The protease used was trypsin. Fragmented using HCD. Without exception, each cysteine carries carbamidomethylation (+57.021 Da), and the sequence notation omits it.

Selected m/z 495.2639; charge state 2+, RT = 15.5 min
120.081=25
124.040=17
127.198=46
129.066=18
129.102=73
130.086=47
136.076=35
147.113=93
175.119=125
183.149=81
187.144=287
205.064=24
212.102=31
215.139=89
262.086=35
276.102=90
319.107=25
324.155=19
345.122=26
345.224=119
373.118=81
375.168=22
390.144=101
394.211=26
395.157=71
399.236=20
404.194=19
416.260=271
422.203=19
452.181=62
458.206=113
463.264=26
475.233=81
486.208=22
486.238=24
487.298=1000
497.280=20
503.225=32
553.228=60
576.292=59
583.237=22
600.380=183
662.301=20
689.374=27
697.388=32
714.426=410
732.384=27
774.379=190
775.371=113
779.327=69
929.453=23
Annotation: y1 +R = 175.12, y3 +GL = 345.22, y4 +A = 416.26, y5 +A = 487.30, y6 +I = 600.38, y7 +N = 714.43, b2 +AG = 129.07, b3 +M(+15.99) = 276.10, b4 +N = 390.14, b5 +I = 503.23, y4-17 = 399.24, b3-64 = 212.10, b4-17 = 373.12, a5 = 475.23, p-64^2 = 463.26, internal GM(+15.99) = 205.06, internal M(+15.99)N = 262.09, internal GM(+15.99)N = 319.11, internal M(+15.99)NI = 375.17
Proposed peptide: AGM(+15.99)NIAAGLR, 99%
Elemental formula: C40H72N14O13S
Intensity explained: 59%
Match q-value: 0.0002
Neutral mass: 988.513 Da
Order not fixed by the main ion series: A1-G2, G8-L9